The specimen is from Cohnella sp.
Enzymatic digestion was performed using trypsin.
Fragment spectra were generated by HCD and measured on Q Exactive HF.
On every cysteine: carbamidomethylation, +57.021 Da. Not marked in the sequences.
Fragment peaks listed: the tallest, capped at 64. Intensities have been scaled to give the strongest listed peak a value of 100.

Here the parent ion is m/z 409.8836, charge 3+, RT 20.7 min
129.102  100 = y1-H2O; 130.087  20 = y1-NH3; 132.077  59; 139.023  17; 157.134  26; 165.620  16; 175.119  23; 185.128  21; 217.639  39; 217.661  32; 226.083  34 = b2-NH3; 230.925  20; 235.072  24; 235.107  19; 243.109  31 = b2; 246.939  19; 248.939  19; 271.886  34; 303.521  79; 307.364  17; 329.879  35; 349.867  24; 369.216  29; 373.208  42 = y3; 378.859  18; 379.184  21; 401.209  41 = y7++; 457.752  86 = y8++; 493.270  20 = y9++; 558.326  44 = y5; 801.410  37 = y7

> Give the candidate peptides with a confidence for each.
NQALNEGKPEK
ID confidence: 99%
Close rivals: -

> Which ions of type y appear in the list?
y3, y5, y7, y8 and y9.

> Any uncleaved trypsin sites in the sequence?
Missed sites: 0.

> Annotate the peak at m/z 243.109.
m/z 243.109: b2, the first 2 residues (NQ), charge 1+.